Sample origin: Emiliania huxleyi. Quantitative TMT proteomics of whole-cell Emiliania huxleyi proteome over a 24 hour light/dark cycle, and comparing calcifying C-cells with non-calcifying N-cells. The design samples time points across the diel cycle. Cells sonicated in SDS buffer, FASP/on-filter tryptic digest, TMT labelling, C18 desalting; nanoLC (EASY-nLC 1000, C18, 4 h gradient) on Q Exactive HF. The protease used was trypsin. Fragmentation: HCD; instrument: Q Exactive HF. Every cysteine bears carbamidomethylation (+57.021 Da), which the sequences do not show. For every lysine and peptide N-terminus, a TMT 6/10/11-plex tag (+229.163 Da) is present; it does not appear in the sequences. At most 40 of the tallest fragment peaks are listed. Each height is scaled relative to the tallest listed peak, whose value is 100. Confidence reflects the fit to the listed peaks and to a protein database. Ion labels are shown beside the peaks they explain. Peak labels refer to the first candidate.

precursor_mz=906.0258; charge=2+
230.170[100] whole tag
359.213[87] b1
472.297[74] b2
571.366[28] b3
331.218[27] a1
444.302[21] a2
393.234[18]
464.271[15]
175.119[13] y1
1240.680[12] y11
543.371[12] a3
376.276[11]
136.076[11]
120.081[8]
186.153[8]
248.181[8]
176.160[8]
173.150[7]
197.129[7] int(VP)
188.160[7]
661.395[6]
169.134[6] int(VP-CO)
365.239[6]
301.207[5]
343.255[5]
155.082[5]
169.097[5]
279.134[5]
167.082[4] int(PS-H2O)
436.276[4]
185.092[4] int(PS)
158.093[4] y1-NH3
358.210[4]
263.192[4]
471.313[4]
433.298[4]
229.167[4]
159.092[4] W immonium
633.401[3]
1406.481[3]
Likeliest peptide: ELVPSLAGQQVWVR
Probability correct: 90%
Monoisotopic mass: 1810.0304 Da
Explained intensity: 70%
Cleavages seen: 4 of 13
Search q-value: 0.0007
Order not shown by the fragments: P4-V13